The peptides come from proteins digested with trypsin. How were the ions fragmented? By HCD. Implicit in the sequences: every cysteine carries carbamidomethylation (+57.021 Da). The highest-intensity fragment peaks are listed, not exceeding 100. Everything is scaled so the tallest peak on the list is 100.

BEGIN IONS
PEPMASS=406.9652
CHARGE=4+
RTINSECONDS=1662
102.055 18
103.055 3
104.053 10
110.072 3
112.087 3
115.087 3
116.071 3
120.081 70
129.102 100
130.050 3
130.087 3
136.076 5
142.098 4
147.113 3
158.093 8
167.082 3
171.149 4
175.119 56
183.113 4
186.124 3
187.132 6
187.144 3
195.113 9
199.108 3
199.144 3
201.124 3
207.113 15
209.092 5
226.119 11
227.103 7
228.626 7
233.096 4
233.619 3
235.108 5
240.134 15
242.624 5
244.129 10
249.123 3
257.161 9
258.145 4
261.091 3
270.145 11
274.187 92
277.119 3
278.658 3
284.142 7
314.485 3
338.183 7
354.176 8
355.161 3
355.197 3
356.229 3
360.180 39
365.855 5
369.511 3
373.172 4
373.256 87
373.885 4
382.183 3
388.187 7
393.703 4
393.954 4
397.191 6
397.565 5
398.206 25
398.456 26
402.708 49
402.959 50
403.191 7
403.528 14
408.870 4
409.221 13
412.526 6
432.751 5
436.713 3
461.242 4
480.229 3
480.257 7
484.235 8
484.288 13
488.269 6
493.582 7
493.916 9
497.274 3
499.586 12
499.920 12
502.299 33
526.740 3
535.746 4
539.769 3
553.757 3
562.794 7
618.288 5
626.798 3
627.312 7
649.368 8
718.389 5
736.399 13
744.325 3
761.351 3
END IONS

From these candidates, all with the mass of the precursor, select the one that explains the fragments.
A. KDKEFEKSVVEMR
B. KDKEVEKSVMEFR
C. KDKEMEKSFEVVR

It is C, KDKEMEKSFEVVR.

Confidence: 0.99
What each peak is: imm(E) 102.055, imm(M) 104.053, imm(R-NH3) 112.087, imm(F) 120.081, y1-NH3 158.093, internal VV-CO 171.149, y1 175.119, y3++ 187.132, internal VV 199.144, internal SF-CO 207.113, b2-H2O 226.119, b2-NH3 227.103, internal EM-CO 233.096, internal SF 235.108, internal KE-H2O 240.134, b4-NH3++ 242.624, b2 244.129, internal FE-CO 249.123, y2-NH3 257.161, internal KE 258.145, internal EM 261.091, y2 274.187, internal FE 277.119, internal DKE-H2O 355.161, b3-NH3 355.197, y3-NH3 356.229, internal DKE 373.172, y3 373.256, p-NH3++++ 402.708, p-NH3++++ isotope 402.959, y7++ 432.751, b7-NH3++ 436.713, y11+++ 461.242, b8-NH3++ 480.229, y4-H2O 484.288, y8-H2O++ 488.269, y8++ 497.274, y12+++ 499.586, y12+++ isotope 499.920, y4 502.299, y9++ 562.794, b10-NH3++ 618.288, b10++ 626.798, y10++ 627.312, y5 649.368, y6-H2O 718.389, y6 736.399, b6-NH3 744.325, b6 761.351